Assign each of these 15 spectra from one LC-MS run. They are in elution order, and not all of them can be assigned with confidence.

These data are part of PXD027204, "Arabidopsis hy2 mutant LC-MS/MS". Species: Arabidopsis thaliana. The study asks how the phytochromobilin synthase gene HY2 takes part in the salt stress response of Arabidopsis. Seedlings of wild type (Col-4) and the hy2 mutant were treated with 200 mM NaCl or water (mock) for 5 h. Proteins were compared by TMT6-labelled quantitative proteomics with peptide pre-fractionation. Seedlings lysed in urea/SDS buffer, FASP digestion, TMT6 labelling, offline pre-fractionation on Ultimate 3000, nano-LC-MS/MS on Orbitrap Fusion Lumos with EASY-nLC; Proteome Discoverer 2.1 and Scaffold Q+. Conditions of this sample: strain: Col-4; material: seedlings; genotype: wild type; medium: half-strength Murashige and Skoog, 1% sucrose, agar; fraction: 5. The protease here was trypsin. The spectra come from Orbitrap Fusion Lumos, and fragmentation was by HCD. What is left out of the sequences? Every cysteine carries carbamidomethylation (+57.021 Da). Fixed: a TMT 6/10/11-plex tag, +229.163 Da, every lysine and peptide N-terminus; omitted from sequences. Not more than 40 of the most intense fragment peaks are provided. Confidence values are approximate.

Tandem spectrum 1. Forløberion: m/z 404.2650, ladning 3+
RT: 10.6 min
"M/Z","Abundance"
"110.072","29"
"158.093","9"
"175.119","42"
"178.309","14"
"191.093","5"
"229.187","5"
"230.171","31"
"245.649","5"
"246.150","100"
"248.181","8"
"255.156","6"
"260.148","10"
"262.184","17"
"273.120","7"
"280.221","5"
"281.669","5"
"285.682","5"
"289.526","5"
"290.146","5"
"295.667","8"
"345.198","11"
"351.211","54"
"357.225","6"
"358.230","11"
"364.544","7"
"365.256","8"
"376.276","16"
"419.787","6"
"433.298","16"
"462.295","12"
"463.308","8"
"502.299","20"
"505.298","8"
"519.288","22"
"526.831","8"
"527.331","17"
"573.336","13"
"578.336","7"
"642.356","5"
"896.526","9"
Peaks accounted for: 175.119 (y1), 365.256 (b3 2+), 462.295 (b5 2+), 158.093 (y1-NH3), 110.072 (immonium H), 230.171 (cleaved tag)
Ranking:
#1 KAAHGLR	90%
Mods: only the fixed ones | Chemical formula: C48[13C]8H97N15[15N]2O12 | Matched intensity: 22% | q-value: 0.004 | Order not fixed by the main ion series: K1-A3, H4-G5

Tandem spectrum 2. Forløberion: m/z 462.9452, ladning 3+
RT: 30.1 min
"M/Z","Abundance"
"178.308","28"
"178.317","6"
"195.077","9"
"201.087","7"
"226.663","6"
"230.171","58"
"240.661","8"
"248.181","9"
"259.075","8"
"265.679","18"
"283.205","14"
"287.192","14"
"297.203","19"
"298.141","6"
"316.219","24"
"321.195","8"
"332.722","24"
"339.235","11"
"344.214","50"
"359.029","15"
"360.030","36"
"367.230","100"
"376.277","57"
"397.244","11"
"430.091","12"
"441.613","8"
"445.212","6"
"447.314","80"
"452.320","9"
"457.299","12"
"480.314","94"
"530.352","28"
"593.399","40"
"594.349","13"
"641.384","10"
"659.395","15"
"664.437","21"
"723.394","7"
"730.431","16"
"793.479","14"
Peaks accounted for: 376.277 (y1), 447.314 (y2), 594.349 (y3), 723.394 (y4), 367.230 (b1), 480.314 (b2), 240.661 (b2 2+), 593.399 (b3), 297.203 (b3 2+), 664.437 (b4), 332.722 (b4 2+), 793.479 (b5), 397.244 (b5 2+), 530.352 (y3-CH4SO), 659.395 (y4-CH4SO), 730.431 (y5-CH4SO), 339.235 (a1), 452.320 (a2), 441.613 (prec-CH4SO 3+), 201.087 (internal-AE), 230.171 (cleaved tag)
Ranking:
#1 HILAEM[+15.9949]AK	99%
Mods: oxidation on M6 | Chemical formula: C56[13C]8H109N13[15N]2O16S | Matched intensity: 69% | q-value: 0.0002 | Order not fixed by the main ion series: none

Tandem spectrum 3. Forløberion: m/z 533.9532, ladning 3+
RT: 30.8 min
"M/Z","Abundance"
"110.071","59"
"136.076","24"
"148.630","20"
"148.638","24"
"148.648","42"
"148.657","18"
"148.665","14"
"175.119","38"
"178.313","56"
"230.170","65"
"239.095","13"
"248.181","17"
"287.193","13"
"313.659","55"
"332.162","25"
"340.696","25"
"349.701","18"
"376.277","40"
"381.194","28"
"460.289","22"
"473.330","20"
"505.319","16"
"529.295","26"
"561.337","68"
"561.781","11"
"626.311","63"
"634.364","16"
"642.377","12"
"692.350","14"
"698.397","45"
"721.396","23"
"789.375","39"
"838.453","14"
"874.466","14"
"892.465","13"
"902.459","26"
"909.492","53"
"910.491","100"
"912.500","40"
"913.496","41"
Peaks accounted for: 175.119 (y1), 460.289 (y4), 561.337 (y5), 698.397 (y6), 349.701 (y6 2+), 287.193 (b1), 626.311 (b4), 313.659 (b4 2+), 789.375 (b5), 902.459 (b6), 340.696 (y6-H2O 2+), 561.781 (b8-H2O 2+), 874.466 (a6), 110.071 (immonium H), 136.076 (immonium Y), 230.170 (cleaved tag)
Ranking:
#1 GHSDYLHTVVSR	99%
Mods: only the fixed ones | Chemical formula: C67[13C]4H111N20[15N]O21 | Matched intensity: 46% | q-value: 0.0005 | Order not fixed by the main ion series: H2-D4, V9-S11

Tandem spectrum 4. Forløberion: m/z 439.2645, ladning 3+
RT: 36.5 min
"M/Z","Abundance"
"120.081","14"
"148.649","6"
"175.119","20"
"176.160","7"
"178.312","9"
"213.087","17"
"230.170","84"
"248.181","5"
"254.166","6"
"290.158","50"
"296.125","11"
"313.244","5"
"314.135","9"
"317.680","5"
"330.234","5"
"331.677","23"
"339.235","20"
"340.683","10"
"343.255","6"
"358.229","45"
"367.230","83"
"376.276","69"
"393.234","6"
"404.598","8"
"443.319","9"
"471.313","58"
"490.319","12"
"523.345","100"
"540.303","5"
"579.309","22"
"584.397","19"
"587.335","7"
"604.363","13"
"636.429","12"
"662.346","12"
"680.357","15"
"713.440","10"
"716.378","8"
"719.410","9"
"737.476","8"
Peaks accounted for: 376.276 (y1), 523.345 (y2), 636.429 (y3), 737.476 (y4), 367.230 (b1), 579.309 (b3), 290.158 (b3 2+), 680.357 (b4), 340.683 (b4 2+), 662.346 (b4-H2O), 331.677 (b4-H2O 2+), 339.235 (a1), 213.087 (internal-PD), 296.125 (internal-PDT-H2O), 314.135 (internal-PDT), 120.081 (immonium F), 230.170 (cleaved tag)
Ranking:
#1 HPDTIFK	99%
Mods: only the fixed ones | Chemical formula: C56[13C]8H100N12[15N]2O15 | Matched intensity: 66% | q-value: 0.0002 | Order not fixed by the main ion series: P2-D3

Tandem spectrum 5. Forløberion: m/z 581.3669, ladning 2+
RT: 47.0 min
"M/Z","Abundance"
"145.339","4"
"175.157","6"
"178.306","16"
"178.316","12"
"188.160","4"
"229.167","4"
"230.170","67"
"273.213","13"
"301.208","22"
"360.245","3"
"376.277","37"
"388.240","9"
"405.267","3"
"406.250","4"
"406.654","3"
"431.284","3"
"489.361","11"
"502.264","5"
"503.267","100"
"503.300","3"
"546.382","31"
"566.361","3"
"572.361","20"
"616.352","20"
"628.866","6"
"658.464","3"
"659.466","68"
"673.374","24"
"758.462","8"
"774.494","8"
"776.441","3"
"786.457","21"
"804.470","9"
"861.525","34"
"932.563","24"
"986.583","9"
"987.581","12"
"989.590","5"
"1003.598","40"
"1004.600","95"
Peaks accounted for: 376.277 (y1), 489.361 (y2), 546.382 (y3), 659.466 (y4), 774.494 (y5), 861.525 (y6), 301.208 (b1), 388.240 (b2), 503.267 (b3), 616.352 (b4), 673.374 (b5), 786.457 (b6), 273.213 (a1), 360.245 (a2), 758.462 (a6), 572.361 (prec-H2O 2+), 230.170 (cleaved tag)
Ranking:
#1 ASDLGLK	99%
Mods: only the fixed ones | Chemical formula: C46[13C]8H94N10[15N]2O15 | Matched intensity: 64% | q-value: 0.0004 | Order not fixed by the main ion series: none

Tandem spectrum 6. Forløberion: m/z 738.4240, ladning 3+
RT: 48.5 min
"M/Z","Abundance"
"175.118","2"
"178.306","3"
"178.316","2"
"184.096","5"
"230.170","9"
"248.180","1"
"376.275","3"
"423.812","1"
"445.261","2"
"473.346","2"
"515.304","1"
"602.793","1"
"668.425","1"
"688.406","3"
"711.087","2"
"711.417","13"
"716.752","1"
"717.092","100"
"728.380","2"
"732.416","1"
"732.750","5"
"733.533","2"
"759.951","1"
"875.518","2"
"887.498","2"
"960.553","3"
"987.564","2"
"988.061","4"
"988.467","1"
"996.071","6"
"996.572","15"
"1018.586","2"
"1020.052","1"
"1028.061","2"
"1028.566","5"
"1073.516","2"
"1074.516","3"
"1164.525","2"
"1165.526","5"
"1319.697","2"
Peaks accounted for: 376.275 (y1), 733.533 (y2), 423.812 (y3 2+), 473.346 (y4 2+), 668.425 (y8 2+), 875.518 (y11 2+), 717.092 (prec-CH4SO 3+), 732.416 (prec-H2O 3+), 732.750 (prec-NH3 3+), 230.170 (cleaved tag)
Ranking:
#1 SM[+15.9949]REEGGFEVIKK	90%
Mods: oxidation on M2 | Chemical formula: C89[13C]12H168N21[15N]3O28S | Matched intensity: 57% | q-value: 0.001 | Order not fixed by the main ion series: S1-M2, R3-E5, G6-E9

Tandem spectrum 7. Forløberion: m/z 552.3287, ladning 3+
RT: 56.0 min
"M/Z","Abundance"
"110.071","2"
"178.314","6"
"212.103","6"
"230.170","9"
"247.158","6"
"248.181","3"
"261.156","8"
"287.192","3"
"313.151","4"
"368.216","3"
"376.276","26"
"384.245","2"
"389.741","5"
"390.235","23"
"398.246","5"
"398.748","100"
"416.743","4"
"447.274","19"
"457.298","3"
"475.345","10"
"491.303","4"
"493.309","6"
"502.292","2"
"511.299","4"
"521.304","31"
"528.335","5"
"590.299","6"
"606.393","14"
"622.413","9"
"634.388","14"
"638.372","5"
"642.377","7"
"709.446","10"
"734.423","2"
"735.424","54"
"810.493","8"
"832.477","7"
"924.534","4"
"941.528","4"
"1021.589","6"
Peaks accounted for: 376.276 (y1), 475.345 (y2), 622.413 (y3), 709.446 (y4), 810.493 (y5), 924.534 (y6), 1021.589 (y7), 511.299 (y7 2+), 287.192 (b1), 384.245 (b2), 521.304 (b3), 261.156 (b3 2+), 634.388 (b4), 502.292 (y7-H2O 2+), 493.309 (a3), 606.393 (a4), 313.151 (internal-PNT), 110.071 (immonium H), 230.170 (cleaved tag)
Ranking:
#1 GPHIPNTSFVK	99%
Mods: only the fixed ones | Chemical formula: C71[13C]8H125N17[15N]2O19 | Matched intensity: 38% | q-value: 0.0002 | Order not fixed by the main ion series: none

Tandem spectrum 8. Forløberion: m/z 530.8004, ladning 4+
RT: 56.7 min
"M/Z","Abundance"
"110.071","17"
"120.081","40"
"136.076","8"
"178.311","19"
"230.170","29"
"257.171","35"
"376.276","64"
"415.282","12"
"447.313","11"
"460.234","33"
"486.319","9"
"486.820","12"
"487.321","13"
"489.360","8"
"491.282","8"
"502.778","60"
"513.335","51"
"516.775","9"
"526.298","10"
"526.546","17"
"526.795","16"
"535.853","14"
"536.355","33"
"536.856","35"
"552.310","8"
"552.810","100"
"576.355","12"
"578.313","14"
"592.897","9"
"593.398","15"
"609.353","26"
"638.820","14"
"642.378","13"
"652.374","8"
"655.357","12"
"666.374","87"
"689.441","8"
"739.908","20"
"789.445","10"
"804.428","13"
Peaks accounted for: 376.276 (y1), 513.335 (y2), 257.171 (y2 2+), 642.378 (y3), 789.445 (y4), 415.282 (b3 2+), 552.810 (b5 2+), 609.353 (b6 2+), 666.374 (b7 2+), 739.908 (b8 2+), 804.428 (b9 2+), 526.298 (prec-H2O 4+), 526.546 (prec-NH3 4+), 110.071 (immonium H), 120.081 (immonium F), 230.170 (cleaved tag), 526.795 (prec-NH3 4+ isotope)
Ranking:
#1 KIECDINFEHK	99%
Mods: only the fixed ones | Chemical formula: C86[13C]12H157N20[15N]3O26S | Matched intensity: 60% | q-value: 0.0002 | Order not fixed by the main ion series: K1-E3, C4-D5

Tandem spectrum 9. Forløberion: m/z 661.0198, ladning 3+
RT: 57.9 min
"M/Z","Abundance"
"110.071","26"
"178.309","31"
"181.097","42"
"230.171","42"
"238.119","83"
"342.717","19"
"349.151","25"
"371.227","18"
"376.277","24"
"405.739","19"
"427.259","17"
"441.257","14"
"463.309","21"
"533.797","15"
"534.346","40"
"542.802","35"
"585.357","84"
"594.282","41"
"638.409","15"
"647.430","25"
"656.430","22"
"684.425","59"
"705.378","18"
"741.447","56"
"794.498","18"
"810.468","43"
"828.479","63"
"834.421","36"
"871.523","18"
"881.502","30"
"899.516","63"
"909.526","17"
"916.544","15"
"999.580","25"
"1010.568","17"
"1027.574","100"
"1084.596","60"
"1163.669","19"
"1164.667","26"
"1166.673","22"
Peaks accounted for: 376.277 (y1), 463.309 (y2), 534.346 (y3), 647.430 (y4), 794.498 (y5), 909.526 (y6), 1010.568 (y7), 705.378 (b4), 834.421 (b5), 594.282 (b8 2+), 110.071 (immonium H), 230.171 (cleaved tag)
Ranking:
#1 SPYQEHTDFLASK	99%
Mods: only the fixed ones | Chemical formula: C84[13C]8H139N19[15N]2O27 | Matched intensity: 24% | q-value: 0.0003 | Order not fixed by the main ion series: S1-Q4

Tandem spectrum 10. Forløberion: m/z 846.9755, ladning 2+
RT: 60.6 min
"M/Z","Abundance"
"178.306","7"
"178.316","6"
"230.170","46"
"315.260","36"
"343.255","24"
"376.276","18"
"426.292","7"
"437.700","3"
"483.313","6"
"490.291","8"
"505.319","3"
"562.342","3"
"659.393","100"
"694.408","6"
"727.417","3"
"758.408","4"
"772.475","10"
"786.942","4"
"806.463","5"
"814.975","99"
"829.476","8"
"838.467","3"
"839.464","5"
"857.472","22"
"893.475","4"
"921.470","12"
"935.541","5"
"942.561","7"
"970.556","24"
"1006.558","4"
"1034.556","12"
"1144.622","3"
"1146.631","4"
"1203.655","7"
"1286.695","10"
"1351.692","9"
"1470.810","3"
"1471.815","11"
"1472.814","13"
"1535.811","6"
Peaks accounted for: 376.276 (y1), 505.319 (y2), 562.342 (y3), 659.393 (y4), 772.475 (y5), 935.541 (y6), 1146.631 (y8), 1203.655 (y9), 343.255 (b1), 490.291 (b2), 758.408 (b5), 921.470 (b6), 1034.556 (b7), 1286.695 (y10-CH4SO), 426.292 (b2-CH4SO), 483.313 (b3-CH4SO), 694.408 (b5-CH4SO), 857.472 (b6-CH4SO), 970.556 (b7-CH4SO), 315.260 (a1), 893.475 (a6), 1006.558 (a7), 814.975 (prec-CH4SO 2+), 838.467 (prec-NH3 2+), 230.170 (cleaved tag)
Ranking:
#1 IM[+15.9949]GPNYIPGEK	99%
Mods: oxidation on M2 | Chemical formula: C71[13C]8H127N15[15N]2O21S | Matched intensity: 84% | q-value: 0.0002 | Protein match: Elongation factor 2 (LOS1, Q9ASR1) | Residues: 411-421 | Protein's organism: Arabidopsis thaliana | Order not fixed by the main ion series: P4-N5

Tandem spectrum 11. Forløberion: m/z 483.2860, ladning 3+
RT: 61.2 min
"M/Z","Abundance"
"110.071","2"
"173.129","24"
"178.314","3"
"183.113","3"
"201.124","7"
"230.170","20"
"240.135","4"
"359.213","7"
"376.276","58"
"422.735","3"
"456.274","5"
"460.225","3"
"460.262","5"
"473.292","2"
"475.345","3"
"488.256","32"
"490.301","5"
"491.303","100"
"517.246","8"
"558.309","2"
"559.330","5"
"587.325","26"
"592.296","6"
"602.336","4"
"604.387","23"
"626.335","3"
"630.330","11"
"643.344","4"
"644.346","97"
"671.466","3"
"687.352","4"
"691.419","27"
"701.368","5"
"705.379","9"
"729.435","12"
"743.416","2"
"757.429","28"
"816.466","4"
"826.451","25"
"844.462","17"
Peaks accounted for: 376.276 (y1), 491.303 (y2), 604.387 (y3), 691.419 (y4), 359.213 (b1), 488.256 (b2), 587.325 (b3), 644.346 (b4), 757.429 (b5), 844.462 (b6), 473.292 (y2-H2O), 626.335 (b4-H2O), 826.451 (b6-H2O), 460.262 (a2), 559.330 (a3), 729.435 (a5), 816.466 (a6), 173.129 (internal-LS-CO), 183.113 (internal-LS-H2O), 201.124 (internal-LS), 230.170 (cleaved tag)
Ranking:
#1 EEVGLSLDK	99%
Mods: only the fixed ones | Chemical formula: C58[13C]8H112N12[15N]2O21 | Matched intensity: 86% | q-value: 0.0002 | Order not fixed by the main ion series: none

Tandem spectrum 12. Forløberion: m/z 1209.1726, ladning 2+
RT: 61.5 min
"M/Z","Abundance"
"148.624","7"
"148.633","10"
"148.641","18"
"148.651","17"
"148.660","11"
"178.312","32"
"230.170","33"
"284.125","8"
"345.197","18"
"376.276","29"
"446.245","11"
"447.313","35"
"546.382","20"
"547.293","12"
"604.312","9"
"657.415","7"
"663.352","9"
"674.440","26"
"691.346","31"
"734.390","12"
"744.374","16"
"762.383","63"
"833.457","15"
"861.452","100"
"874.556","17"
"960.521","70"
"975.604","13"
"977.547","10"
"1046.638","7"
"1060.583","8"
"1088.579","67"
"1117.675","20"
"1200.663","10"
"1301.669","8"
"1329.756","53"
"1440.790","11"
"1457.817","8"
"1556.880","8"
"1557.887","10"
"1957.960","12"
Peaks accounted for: 376.276 (y1), 447.313 (y2), 546.382 (y3), 674.440 (y4), 874.556 (y6), 975.604 (y7), 1046.638 (y8), 1117.675 (y9), 1329.756 (y11), 1457.817 (y12), 1556.880 (y13), 345.197 (b1), 446.245 (b2), 547.293 (b3), 604.312 (b4), 691.346 (b5), 762.383 (b6), 861.452 (b7), 960.521 (b8), 1088.579 (b9), 657.415 (y4-NH3), 1440.790 (y12-NH3), 977.547 (y18-H2O 2+), 744.374 (b6-H2O), 663.352 (a5), 734.390 (a6), 833.457 (a7), 1060.583 (a9), 1200.663 (prec-NH3 2+), 284.125 (internal-PDA), 230.170 (cleaved tag), 1557.887 (y13 isotope)
Ranking:
#1 DTTGSAVVQPDAATSIQVAK	99%
Mods: only the fixed ones | Chemical formula: C98[13C]8H179N25[15N]2O36 | Matched intensity: 87% | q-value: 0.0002 | Order not fixed by the main ion series: P10-D11, S15-I16

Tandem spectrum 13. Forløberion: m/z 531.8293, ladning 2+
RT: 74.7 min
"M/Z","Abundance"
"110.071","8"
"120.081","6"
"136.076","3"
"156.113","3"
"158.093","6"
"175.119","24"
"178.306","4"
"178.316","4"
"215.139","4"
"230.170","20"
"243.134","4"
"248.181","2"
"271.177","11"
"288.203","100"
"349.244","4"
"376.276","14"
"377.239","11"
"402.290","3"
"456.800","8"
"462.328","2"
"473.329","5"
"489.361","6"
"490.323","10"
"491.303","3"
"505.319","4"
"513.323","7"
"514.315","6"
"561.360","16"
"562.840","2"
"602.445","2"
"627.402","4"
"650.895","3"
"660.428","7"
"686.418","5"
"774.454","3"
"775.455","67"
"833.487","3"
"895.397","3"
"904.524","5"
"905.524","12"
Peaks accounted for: 175.119 (y1), 288.203 (y2), 686.418 (y6), 377.239 (b1), 490.323 (b2), 561.360 (b3), 660.428 (b4), 775.455 (b5), 158.093 (y1-NH3), 271.177 (y2-NH3), 349.244 (a1), 462.328 (a2), 120.081 (immonium F), 230.170 (cleaved tag)
Ranking:
#1 FIAVDLR	98%
Mods: only the fixed ones | Chemical formula: C47[13C]4H84N11[15N]O12 | Matched intensity: 70% | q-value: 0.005 | Order not fixed by the main ion series: none

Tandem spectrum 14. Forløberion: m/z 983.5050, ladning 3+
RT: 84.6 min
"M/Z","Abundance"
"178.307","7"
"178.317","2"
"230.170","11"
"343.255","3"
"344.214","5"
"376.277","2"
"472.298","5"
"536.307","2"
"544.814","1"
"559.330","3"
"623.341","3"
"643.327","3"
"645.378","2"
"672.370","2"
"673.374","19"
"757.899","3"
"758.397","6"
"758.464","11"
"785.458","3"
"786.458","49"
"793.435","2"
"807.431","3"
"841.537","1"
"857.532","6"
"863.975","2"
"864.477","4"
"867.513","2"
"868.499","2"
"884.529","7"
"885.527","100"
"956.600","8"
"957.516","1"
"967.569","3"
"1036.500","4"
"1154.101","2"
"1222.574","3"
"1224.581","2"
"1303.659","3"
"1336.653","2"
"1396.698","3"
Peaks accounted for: 376.277 (y1), 536.307 (y2), 623.341 (y3), 1036.500 (y6), 1222.574 (y7), 344.214 (b1), 643.327 (b4), 757.899 (b10 2+), 807.431 (b11 2+), 863.975 (b12 2+), 230.170 (cleaved tag), 864.477 (b12 2+ isotope)
Ranking:
#1 NPSDSKPESNVLWSYYSCK	45%
#2 NPSDSKPESNVIWSYYSCK	45%
Leucine and isoleucine cannot be told apart here.

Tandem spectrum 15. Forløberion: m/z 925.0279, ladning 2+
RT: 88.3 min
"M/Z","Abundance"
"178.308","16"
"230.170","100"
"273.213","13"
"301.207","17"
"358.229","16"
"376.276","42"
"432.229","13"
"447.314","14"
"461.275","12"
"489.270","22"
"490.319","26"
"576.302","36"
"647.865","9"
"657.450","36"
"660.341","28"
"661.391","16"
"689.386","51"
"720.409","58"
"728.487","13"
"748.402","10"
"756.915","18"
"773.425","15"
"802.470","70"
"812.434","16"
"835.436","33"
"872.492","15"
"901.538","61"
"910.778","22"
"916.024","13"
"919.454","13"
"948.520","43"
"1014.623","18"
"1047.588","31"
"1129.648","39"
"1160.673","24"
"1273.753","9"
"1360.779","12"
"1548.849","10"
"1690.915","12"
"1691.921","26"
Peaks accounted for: 376.276 (y1), 490.319 (y2), 720.409 (y4), 835.436 (y5), 948.520 (y6), 1047.588 (y7), 1160.673 (y8), 1273.753 (y9), 1360.779 (y10), 1548.849 (y12), 301.207 (b1), 358.229 (b2), 489.270 (b3), 576.302 (b4), 689.386 (b5), 802.470 (b6), 901.538 (b7), 1014.623 (b8), 1129.648 (b9), 273.213 (a1), 461.275 (a3), 661.391 (a5), 916.024 (prec-H2O 2+), 230.170 (cleaved tag)
Ranking:
#1 AGMSLLVIDTENK	99%
Mods: only the fixed ones | Chemical formula: C75[13C]8H143N17[15N]2O25S | Matched intensity: 74% | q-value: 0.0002 | Order not fixed by the main ion series: T10-E11